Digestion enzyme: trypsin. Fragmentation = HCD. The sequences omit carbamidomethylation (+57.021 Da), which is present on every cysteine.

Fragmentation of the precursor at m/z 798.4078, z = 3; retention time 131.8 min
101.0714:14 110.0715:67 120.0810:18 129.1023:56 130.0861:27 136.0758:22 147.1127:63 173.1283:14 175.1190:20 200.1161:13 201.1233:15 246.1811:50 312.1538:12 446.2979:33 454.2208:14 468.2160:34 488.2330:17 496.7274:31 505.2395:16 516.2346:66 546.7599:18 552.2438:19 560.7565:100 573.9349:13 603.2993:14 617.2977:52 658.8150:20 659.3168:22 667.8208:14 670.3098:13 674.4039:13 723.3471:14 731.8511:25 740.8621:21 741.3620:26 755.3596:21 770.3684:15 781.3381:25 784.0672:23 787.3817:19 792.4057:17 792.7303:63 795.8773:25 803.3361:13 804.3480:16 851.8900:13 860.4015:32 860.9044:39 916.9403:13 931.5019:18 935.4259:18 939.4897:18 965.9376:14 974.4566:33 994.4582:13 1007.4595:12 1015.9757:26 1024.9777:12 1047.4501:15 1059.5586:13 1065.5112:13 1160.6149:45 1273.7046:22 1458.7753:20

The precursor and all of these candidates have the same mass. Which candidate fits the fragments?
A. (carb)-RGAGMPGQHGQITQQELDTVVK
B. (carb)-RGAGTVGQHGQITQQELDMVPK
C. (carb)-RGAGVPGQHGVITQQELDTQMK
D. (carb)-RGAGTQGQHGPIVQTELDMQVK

It's A: (carb)-RGAGMPGQHGQITQQELDTVVK.

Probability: 99%
Matched peaks: immonium Q at 101.0714 | immonium H at 110.0715 | y1-H2O at 129.1023 | y1-NH3 at 130.0861 | y1 at 147.1127 | y3++ at 173.1283 | b1 at 200.1161 | internal TV at 201.1233 | y2 at 246.1811 | y4 at 446.2979 | b9++ at 468.2160 | b10++ at 496.7274 | b5 at 516.2346 | b11-NH3++ at 552.2438 | b11++ at 560.7565 | b12++ at 617.2977 | b13-H2O++ at 658.8150 | b13-H2O++ isotope at 659.3168 | b13++ at 667.8208 | b7 at 670.3098 | y6 at 674.4039 | b14++ at 731.8511 | b8-NH3 at 781.3381 | precursor-H2O+++ at 792.4057 | precursor-NH3+++ at 792.7303 | b15++ at 795.8773 | b16-NH3++ at 851.8900 | b16++ at 860.4015 | b16++ isotope at 860.9044 | b17++ at 916.9403 | y8 at 931.5019 | b9 at 935.4259 | y17++ at 939.4897 | b18-NH3++ at 965.9376 | b18++ at 974.4566 | b19-H2O++ at 1015.9757 | b19++ at 1024.9777 | y9 at 1059.5586 | b20-H2O++ at 1065.5112 | y10 at 1160.6149 | y11 at 1273.7046 | y13 at 1458.7753